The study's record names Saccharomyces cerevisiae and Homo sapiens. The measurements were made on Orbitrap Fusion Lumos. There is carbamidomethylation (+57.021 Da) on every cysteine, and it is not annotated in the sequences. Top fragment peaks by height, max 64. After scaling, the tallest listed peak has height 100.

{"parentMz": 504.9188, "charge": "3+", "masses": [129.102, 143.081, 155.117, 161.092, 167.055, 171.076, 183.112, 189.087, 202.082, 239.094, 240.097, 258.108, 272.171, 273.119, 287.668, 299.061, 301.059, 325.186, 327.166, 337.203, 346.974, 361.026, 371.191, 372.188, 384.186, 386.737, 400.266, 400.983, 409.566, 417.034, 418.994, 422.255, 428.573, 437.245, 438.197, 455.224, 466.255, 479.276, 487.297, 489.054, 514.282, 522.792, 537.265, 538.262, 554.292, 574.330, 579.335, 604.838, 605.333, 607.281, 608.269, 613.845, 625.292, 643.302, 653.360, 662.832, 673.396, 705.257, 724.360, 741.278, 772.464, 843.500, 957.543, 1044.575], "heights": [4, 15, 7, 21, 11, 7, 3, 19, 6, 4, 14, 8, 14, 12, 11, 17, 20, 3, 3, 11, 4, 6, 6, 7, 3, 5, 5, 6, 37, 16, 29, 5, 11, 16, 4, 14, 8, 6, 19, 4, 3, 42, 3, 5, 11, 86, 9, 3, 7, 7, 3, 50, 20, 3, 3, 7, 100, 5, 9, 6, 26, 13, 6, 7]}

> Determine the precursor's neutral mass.
By the relation M = (m/z − 1.00728) × 3, M is 1511.735 Da.

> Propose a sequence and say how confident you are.
  STS[+79.9663]ISNAVVSSKPR	near certain, 99%

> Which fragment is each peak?
a2 (161.092); b2-H2O (171.076); b2 (189.087); internal SN (202.082); b3-H3PO4 (258.108); y2 (272.171); internal SNA (273.119); y5(2+) (287.668); y6(2+) (337.203); b4-H3PO4 (371.191); internal SNAV (372.188); y7(2+) (386.737); y3 (400.266); y8(2+) (422.255); y9(2+) (479.276); y4 (487.297); y10-NH3(2+) (514.282); y10(2+) (522.792); y5 (574.330); y11(2+) (579.335); y12-H3PO4(2+) (613.845); b7-H3PO4 (643.302); y12(2+) (662.832); y6 (673.396); b7 (741.278); y7 (772.464); y8 (843.500); y9 (957.543); y10 (1044.575)

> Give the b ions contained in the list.
b2 and b7.

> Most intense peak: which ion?
Identity of m/z 673.396: y6 - the last 6 residues (VSSKPR), charge 1+.

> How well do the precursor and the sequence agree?
The m/z should be 504.9188 in theory, so the error is +0.1 ppm.

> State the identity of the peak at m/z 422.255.
The peak at m/z 422.255 belongs to y8(2+), i.e. the last 8 residues (AVVSSKPR), charge 2+.